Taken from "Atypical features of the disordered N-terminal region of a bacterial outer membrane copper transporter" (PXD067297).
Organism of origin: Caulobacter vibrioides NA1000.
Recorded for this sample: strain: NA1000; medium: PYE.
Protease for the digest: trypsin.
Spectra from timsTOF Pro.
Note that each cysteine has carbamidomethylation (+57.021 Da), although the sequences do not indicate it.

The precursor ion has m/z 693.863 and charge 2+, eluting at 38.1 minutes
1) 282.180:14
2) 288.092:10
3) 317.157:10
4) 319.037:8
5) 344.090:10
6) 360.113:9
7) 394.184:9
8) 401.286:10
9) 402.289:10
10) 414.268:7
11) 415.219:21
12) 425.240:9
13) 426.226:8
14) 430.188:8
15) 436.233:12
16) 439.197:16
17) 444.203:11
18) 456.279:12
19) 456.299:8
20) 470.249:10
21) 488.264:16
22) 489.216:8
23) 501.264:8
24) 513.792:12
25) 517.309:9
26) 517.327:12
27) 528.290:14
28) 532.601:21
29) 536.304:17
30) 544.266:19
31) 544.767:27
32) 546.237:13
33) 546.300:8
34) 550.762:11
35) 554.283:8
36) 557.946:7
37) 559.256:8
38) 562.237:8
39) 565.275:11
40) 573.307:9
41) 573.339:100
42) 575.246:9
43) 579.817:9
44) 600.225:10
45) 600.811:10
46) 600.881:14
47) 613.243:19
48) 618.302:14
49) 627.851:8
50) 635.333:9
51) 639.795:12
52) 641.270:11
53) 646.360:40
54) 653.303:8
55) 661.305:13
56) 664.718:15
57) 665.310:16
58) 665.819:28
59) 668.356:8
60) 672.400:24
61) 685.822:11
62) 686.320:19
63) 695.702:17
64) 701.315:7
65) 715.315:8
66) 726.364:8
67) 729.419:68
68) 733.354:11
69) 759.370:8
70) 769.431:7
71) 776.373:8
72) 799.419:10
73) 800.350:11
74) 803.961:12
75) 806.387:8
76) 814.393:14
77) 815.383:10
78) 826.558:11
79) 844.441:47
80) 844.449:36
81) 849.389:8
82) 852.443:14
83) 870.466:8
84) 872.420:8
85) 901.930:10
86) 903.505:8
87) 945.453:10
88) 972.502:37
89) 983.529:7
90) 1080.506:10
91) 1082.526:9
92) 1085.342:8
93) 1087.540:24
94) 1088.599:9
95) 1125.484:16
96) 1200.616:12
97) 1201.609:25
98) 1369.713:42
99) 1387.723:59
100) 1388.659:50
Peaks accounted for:
y3 +LIR: 401.286
y5 +GD: 573.339
y6 +V: 672.400
y7 +G: 729.419
y8 +D: 844.449
y9 +Q: 972.502
y10 +D: 1087.540
y10++: 544.266
y11 +L: 1200.616
y11++: 600.811
b4: 415.219
b7 +QDG: 715.315
b8 +V: 814.393
y12-H2O++: 635.333
b3-H2O: 282.180
b6-NH3: 641.270
SLDQ internal: 444.203
Rank 1: VSLDQDGVGDLIR
Estimated confidence: 0.99
Share of listed intensity explained: 28%
Cleavages seen: 8 of 12
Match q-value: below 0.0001
Protein's organism: Caulobacter vibrioides
Neutral mass: 1385.711 Da
Specificity: one end was not made by the enzyme
Order taken from the database: V1-S2, G9-D10, L11-R13